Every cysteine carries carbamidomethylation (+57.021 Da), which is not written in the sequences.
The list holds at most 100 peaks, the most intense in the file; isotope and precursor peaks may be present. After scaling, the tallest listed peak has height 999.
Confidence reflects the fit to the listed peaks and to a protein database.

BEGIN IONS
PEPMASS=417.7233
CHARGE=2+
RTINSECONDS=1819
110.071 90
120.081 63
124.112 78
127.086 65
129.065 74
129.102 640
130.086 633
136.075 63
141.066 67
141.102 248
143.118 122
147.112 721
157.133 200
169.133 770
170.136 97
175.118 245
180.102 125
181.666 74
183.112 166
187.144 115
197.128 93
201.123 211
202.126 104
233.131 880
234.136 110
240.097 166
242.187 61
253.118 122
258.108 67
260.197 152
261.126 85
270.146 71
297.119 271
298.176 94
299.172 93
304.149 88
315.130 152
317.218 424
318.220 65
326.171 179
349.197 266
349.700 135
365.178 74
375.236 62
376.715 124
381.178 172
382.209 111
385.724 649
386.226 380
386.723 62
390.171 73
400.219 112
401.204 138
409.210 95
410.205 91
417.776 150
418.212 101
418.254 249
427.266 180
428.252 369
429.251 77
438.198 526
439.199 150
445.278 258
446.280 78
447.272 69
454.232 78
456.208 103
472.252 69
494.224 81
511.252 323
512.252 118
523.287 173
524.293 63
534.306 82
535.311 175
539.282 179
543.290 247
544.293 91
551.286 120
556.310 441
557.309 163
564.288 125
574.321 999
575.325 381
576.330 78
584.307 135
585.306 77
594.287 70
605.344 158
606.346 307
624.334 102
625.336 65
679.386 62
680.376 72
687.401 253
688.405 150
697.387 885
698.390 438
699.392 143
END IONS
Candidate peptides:
- M[Oxidation]IEQGLK (near certain)
PTMs: oxidation on M1; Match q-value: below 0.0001; Protein: Cell division protein FtsZ (ftsZ, P9WN95); Protein positions: 27-33; Stretches of unproven order: none
Interpreted peaks: y5 at 574.32 | a2 at 233.13 | y1 at 147.11 | precursor-CH4SO++ at 385.72 | y1-H2O at 129.10 | y1-NH3 at 130.09 | y5-H2O at 556.31 | y3 at 317.22 | y5 iso1 at 575.33 | precursor-CH4SO++ iso1 at 386.23 | y4-NH3 at 428.25 | b5-CH4SO at 511.25 | internal EQG-H2O at 297.12 | y4 at 445.28 | y6 at 687.40 | y4-H2O at 427.27 | b3-CH4SO at 326.17 | y5-H2O iso1 at 557.31 | y2 at 260.20 | internal EQG at 315.13 | y6 iso1 at 688.41 | b5-CH4SO iso1 at 512.25 | a2 iso1 at 234.14 | b6-CH4SO at 624.33 | precursor-NH3++ at 409.21 | internal QGL at 299.17 | b2-CH4SO at 197.13 | b2 at 261.13 | y5 iso2 at 576.33 | y4 iso1 at 446.28 | b4-CH4SO at 454.23 | y4-NH3 iso1 at 429.25 | b3 at 390.17 | b6-CH4SO iso1 at 625.34 | y3 iso1 at 318.22 | y2-H2O at 242.19

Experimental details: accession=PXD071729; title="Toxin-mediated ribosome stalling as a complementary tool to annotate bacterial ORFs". Sample origin: Mycobacterium tuberculosis H37Rv. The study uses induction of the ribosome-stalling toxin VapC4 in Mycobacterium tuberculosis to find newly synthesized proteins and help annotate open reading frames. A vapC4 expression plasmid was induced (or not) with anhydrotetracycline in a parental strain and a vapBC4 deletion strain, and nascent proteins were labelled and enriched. Digestion was done with trypsin. Spectra were acquired on Orbitrap Eclipse.